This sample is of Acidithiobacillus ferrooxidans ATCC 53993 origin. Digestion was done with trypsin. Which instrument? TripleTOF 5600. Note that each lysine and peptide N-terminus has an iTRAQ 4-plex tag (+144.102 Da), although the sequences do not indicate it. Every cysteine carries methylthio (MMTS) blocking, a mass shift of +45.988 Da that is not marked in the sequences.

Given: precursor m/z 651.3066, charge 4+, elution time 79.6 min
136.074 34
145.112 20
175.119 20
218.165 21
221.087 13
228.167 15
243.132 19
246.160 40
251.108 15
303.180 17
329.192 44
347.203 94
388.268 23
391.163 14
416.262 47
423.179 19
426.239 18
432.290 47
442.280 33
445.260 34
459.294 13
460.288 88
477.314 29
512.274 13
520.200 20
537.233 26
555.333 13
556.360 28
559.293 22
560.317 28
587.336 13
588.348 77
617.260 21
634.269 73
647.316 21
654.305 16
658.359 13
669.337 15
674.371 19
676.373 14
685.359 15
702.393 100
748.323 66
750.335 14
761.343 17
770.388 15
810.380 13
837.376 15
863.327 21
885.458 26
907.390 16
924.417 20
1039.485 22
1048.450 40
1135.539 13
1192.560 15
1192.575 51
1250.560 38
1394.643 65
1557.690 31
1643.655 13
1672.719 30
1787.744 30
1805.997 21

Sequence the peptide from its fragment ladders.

Converting the precursor at m/z 651.3066 (4+) to neutral mass gives 2601.197 Da.

The y series is read from the C-terminus and starts from water plus a proton (19.018):
y1 175.119: +156.101 = R
y3 423.179: +248.060 = a gap (could be C(+45.99) + V, in either order)
y4 537.233: +114.054 = N
y5 634.269: +97.036 = P
y6 748.323: +114.054 = N
y8 1135.539: +387.216 = a gap (could be D + K(+144.10), in either order)
y9 1192.575: +57.036 = G
y11 1394.643: +202.068 = a gap (could be A + M, or D + S, in either order)
y12 1557.690: +163.047 = Y
y13 1672.719: +115.029 = D
y14 1787.744: +115.025 = D
Beyond the last y ion, up to the whole peptide (MH+): 814.46 = a gap, left open

Reading from the N-terminal end, the b series starts at a proton (1.007):
b1 246.160: +245.153 = T with the terminal +144.10
b2 347.203: +101.043 = T
b3 460.288: +113.085 = L/I
b4 588.348: +128.060 = Q
b5 702.393: +114.045 = N

The complement of y 1787.744 lies 113.07 from b 702.393: L/I

That gives TTLQNLDDY[202.068 Da]G[387.216 Da]NPN[248.060 Da]R; these steps do not settle the rest. L = Leu or Ile.

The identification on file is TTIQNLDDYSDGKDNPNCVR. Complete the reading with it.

SD accounts for the 202.068 gap (calc. 202.059).
K[iTRAQ4plex]D accounts for the 387.216 gap (calc. 387.224).
C[Methylthio]V accounts for the 248.060 gap (calc. 248.065).
The peptide's calculated mass is 2601.204 Da.

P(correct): 0.99
Marked peaks:
ion	m/z
b5	702.393
b2	347.203
b3	460.288
b4	588.348
y5	634.269
y6	748.323
y11	1394.643
y9	1192.575
a3	432.290
b2-H2O	329.192
b1	246.160
immonium Y	136.074
b3-H2O	442.280
y12	1557.690
y13	1672.719
y14	1787.744
y4	537.233
internal-GKDN	559.293
a1	218.165
y5-NH3	617.260
y1	175.119
y4-NH3	520.200
y3	423.179
y10^2	654.305
b5-NH3	685.359
y8	1135.539